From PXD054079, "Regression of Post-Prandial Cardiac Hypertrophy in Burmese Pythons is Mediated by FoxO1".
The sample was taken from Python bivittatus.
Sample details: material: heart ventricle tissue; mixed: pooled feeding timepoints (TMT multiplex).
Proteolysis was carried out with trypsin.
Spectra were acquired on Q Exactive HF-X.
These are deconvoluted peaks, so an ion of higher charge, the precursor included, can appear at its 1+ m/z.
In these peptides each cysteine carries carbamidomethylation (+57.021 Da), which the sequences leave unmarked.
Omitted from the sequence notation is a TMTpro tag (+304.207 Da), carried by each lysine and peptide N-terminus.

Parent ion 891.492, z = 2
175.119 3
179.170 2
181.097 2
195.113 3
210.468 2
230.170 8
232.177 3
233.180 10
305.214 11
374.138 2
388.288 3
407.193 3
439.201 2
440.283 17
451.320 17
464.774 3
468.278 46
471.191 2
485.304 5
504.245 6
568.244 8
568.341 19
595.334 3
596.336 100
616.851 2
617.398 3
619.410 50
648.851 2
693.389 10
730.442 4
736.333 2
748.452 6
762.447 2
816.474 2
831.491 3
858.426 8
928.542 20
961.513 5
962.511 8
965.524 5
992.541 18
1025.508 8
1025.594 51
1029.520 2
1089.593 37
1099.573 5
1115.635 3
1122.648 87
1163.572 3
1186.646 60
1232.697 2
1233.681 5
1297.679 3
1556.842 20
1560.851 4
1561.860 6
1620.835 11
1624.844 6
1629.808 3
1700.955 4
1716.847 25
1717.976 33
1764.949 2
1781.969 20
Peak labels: b(2) at 596.336, y(8)-CH4SO at 1122.648, y(8) at 1186.646, y(7)-CH4SO at 1025.594, y(3) at 619.410, b(1) at 468.278, y(7) at 1089.593, y(6)-CH4SO at 928.542, parent at 1781.969, a(2) at 568.341, y(6) at 992.541, a(1) at 440.283, y(1) at 451.320, tag ion at 305.214, b(3) at 693.389, internal-PPPM[+15.9949]E at 568.244, y(4) at 748.452, b(7)-CH4SO at 1099.573, y(4)-H2O at 730.442, y(9)-NH3 at 1297.679, y(5)-CH4SO at 831.491, internal-PP at 195.113, b(7) at 1163.572, internal-PM[+15.9949]E at 374.138, internal-PPPM[+15.9949] at 439.201, internal-PPM[+15.9949]E at 471.191, y(9)-H2O++ at 648.851
Leading candidate: YQPPPM[+15.9949]EPAK
Certainty: 99%
Other contenders: n/a
Formula: C69[13C]14H130N14[15N]4O22S
Theoretical neutral mass: 1780.9679 Da
Cleavages seen: 7 of 9
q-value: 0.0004
Species: Python bivittatus
Residues the ladder does not order: P5-M6, P8-A9